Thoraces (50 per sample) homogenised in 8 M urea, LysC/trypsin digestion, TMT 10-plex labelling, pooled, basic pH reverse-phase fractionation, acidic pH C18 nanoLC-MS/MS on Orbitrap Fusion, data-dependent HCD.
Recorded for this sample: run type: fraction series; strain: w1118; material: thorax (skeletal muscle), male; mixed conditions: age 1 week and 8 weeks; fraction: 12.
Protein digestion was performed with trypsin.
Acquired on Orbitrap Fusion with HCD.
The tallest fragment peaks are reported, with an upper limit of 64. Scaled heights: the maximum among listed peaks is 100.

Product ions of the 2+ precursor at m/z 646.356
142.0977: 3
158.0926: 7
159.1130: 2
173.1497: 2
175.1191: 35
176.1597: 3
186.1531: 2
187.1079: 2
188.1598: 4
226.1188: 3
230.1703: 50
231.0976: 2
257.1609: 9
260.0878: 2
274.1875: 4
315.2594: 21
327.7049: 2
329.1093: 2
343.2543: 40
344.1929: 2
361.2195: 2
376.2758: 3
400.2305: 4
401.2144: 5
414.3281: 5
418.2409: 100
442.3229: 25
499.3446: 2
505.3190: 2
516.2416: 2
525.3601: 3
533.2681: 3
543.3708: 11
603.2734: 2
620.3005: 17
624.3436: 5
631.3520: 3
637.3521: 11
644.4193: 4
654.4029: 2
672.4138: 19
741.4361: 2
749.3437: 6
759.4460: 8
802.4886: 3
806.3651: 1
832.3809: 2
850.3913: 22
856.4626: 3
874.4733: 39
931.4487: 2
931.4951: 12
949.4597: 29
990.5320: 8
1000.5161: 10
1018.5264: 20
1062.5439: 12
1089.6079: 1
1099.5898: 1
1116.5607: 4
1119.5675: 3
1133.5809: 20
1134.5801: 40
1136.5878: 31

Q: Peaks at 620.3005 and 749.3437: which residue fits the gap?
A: For a gap of 129.0432, the match is glutamate (E), with residue mass 129.0426.

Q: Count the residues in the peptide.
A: 10 amino acid residues.

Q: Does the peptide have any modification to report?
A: Yes, list a TMT 6/10/11-plex tag on the N-terminus.

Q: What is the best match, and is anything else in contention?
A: [TMT6plex]-LVTESDGSVR (confidence 0.99)

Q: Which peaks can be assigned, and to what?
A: 158.0926 y1-NH3, 159.1130 int SV-CO, 175.1191 y1, 187.1079 int SV, 230.1703 tag ion, 231.0976 int TE, 257.1609 y2-NH3, 260.0878 int SDG, 274.1875 y2, 315.2594 a1, 343.2543 b1, 344.1929 y3-NH3, 361.2195 y3, 400.2305 y4-H2O, 401.2144 y4-NH3, 414.3281 a2, 418.2409 y4, 442.3229 b2, 516.2416 y5-NH3, 525.3601 b3-H2O, 533.2681 y5, 543.3708 b3, 603.2734 y6-NH3, 620.3005 y6, 637.3521 parent-H2O++, 644.4193 a4, 654.4029 b4-H2O, 672.4138 b4, 741.4361 b5-H2O, 749.3437 y7, 759.4460 b5, 832.3809 y8-H2O, 850.3913 y8, 856.4626 b6-H2O, 874.4733 b6, 931.4487 y9-H2O, 931.4951 b7, 949.4597 y9, 990.5320 a8, 1000.5161 b8-H2O, 1018.5264 b8, 1099.5898 b9-H2O

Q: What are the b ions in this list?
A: b1, b2, b3, b4, b5, b6, b7 and b8.

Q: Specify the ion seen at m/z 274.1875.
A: The m/z 274.1875 peak is y2, meaning the last 2 residues (VR), charge 1+.

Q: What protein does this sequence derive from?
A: Bifunctional lysine-specific demethylase and histidyl-hydroxylase NO66 (NO66, Q7K4H4), residues 571 to 580.

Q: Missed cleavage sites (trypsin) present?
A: No missed sites.